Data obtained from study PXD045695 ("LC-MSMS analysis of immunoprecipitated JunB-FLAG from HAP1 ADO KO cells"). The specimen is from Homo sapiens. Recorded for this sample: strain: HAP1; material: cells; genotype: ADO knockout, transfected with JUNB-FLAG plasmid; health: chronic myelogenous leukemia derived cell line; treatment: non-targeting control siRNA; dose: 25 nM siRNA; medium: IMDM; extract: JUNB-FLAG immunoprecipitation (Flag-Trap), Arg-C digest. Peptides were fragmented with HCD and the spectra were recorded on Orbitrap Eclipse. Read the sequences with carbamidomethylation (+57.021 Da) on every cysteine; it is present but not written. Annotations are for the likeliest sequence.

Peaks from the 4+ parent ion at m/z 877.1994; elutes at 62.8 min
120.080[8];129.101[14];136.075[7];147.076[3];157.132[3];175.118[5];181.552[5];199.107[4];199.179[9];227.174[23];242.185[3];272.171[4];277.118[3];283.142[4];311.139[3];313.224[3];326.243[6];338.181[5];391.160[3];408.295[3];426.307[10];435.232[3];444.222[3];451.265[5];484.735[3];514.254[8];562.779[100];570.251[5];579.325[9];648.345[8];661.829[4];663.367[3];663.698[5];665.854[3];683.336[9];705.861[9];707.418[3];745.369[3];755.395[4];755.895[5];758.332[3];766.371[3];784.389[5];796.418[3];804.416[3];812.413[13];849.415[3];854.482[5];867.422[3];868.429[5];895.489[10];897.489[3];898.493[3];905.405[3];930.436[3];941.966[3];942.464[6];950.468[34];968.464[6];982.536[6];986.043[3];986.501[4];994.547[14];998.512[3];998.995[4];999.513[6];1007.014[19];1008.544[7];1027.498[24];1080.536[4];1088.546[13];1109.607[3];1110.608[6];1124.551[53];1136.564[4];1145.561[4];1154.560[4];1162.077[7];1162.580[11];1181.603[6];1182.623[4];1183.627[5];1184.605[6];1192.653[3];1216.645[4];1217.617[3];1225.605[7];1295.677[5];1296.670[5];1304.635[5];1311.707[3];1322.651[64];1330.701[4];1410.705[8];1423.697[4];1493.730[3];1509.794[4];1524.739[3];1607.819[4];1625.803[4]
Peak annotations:
mz,ion
175.12,y(1) +R
338.18,y(2) +Y
451.27,y(3) +L
579.33,y(4) +Q
707.42,y(5) +K
854.48,y(6) +F
982.54,y(7) +Q
1110.61,y(8) +Q
1295.68,y(10) +NA
648.35,y(10)^2+
1410.71,y(11) +D
705.86,y(11)^2+
1509.79,y(12) +V
755.40,y(12)^2+
812.41,y(13)^2+ +N
950.47,y(15)^2+ +FE
1007.01,y(16)^2+ +L
1088.55,y(17)^2+ +Y
1162.08,y(18)^2+ +F
1027.50,y(26)^3+
313.22,b(3) +ALK
426.31,b(4) +L
897.49,b(9)
1183.63,b(12) +GTQ
1330.70,b(13) +F
665.85,b(13)^2+
941.97,b(17)^2+
999.00,b(18)^2+ +N
868.43,y(14)-NH3^2+
998.51,y(16)-NH3^2+
1217.62,y(19)-NH3^2+
408.30,b(4)-H2O
1154.56,b(21)-NH3^2+
157.13,a(2)
391.16,internal FEN
120.08,immonium F
136.08,immonium Y
755.90,y(12)^2+ isotope
898.49,b(9) isotope
942.46,b(17)^2+ isotope
1162.58,y(18)^2+ isotope
1296.67,y(10) isotope
First choice: ALKLPSTGEGTQFYLFENVDNAQQFKQLYR (confident, 99%)
Modified residues: none | Precursor error: +0.2 ppm | Explained intensity: 38% | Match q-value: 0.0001 | Protein: Heme oxygenase 2 (HMOX2, P30519) | Location: 174-203 | Taxon: Homo sapiens | Order not shown by the fragments: A1-K3, P5-E9, G10-Q12, F16-E17, N21-A22
Likely also present: LIVPNSNGVITTTPTPPGQYFYPR, 3+, precursor 878.13. Ions: b(2) 227.17, y(2) 272.17, b(3) 326.24, y(3) 435.23, y(5) 745.37, y(9) 1124.55, y(10) 1225.61, y(11) 1322.65, y(12) 1423.70, y(13) 1524.74, y(14) 1625.80